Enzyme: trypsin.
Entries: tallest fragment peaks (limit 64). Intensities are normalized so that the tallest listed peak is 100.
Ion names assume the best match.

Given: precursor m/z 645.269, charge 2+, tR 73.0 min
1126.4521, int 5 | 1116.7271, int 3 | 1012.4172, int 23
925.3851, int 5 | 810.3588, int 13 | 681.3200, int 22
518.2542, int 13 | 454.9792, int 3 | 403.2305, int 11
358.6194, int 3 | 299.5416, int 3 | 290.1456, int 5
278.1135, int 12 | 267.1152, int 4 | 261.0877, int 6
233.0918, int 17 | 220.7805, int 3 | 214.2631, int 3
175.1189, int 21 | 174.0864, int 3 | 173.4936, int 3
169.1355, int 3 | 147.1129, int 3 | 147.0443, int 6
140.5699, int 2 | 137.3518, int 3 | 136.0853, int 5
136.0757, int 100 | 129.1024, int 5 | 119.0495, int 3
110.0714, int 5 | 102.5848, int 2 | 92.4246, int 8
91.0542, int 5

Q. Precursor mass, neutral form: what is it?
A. A neutral mass of 1288.523 Da follows from (m/z − 1.00728) × 2.

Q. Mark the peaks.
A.
175.1189	y1 +R
290.1456	y2 +D
403.2305	y3 +I
518.2542	y4 +D
681.3200	y5 +Y
810.3588	y6 +E
925.3851	y7 +D
1012.4172	y8 +S
1126.4521	y9 +N
278.1135	b2 +YN
261.0877	b2-NH3
136.0757	Imm-Y

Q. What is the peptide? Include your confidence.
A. YNSDEYDIDR
Certainty: 99%

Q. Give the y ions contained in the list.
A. y1, y2, y3, y4, y5, y6, y7, y8 and y9.

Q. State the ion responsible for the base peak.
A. The peak at m/z 136.0757 belongs to Imm-Y, i.e. the immonium ion of tyrosine.